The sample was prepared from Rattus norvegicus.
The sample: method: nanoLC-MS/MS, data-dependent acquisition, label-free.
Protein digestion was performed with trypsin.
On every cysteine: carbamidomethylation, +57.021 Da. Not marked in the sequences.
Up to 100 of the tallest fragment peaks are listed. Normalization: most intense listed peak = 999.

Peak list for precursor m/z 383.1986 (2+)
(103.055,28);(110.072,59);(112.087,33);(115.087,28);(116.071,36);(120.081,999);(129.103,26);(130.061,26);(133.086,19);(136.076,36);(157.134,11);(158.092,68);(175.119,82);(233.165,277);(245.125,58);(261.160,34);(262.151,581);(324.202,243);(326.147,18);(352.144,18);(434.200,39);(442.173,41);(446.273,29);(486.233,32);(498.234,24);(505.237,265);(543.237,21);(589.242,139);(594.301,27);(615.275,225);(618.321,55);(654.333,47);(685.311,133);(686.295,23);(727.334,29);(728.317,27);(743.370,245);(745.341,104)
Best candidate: FLAGDSR
How sure: 0.98
Modifications: none; Elemental formula: C33H52N10O11; Bond coverage: 5 of 6; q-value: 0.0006; Specificity: one end was not made by the enzyme
Peak labels:
imm R-NH3 112.087
imm F 120.081
y1-NH3+ 158.092
y1+ 175.119
a2+ 233.165
y2-NH3+ 245.125
b2+ 261.160
y2+ 262.151
y4+ 434.200
b5-H2O+ 486.233
y5+ 505.237
y6+ 618.321